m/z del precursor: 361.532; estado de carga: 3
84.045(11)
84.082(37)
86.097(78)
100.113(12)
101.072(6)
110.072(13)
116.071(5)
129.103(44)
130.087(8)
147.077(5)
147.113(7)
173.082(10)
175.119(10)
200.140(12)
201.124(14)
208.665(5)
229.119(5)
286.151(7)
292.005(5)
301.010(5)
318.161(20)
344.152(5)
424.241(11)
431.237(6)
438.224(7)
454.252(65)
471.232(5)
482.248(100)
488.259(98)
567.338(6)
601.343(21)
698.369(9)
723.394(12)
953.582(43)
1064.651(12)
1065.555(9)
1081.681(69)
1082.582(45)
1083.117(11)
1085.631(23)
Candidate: SRTHIGQQR
Confidence: 99%
Mods: none
Chemical formula: C43H75N19O14
Calculated mass: 1081.5741 Da
Explained intensity: 53%
Cleavages seen: 4 of 8
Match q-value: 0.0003
Protein: Inactive histone-lysine N-methyltransferase 2E (KMT2E, Q8IZD2)
Species: Homo sapiens
Measured neutral mass: 1081.574 Da
Peaks accounted for:
84.045(11) Q-NH3 immonium
84.082(37) unassigned
86.097(78) L/I immonium
100.113(12) unassigned
101.072(6) Q immonium
110.072(13) H immonium
116.071(5) unassigned
129.103(44) unassigned
130.087(8) unassigned
147.077(5) unassigned
147.113(7) unassigned
173.082(10) unassigned
175.119(10) y1
200.140(12) unassigned
201.124(14) unassigned
208.665(5) unassigned
229.119(5) unassigned
286.151(7) y2-NH3
292.005(5) unassigned
301.010(5) unassigned
318.161(20) unassigned
344.152(5) unassigned
424.241(11) unassigned
431.237(6) y3
438.224(7) unassigned
454.252(65) a4
471.232(5) y4-NH3
482.248(100) b4
488.259(98) y4
567.338(6) unassigned
601.343(21) y5
698.369(9) unassigned
723.394(12) unassigned
953.582(43) unassigned
1064.651(12) unassigned
1065.555(9) unassigned
1081.681(69) unassigned
1082.582(45) precursor
1083.117(11) unassigned
1085.631(23) unassigned

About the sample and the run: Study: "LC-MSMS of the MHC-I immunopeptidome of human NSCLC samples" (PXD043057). Taxonomy: Homo sapiens. Sample conditions: material: lung tumor tissue; clinical group: non-small cell lung carcinoma; extract: MHC class I immunoprecipitation (W6/32), eluted peptides. The analysis was done without digesting the sample with a protease. The mass spectrometer used for acquisition was orbitrap.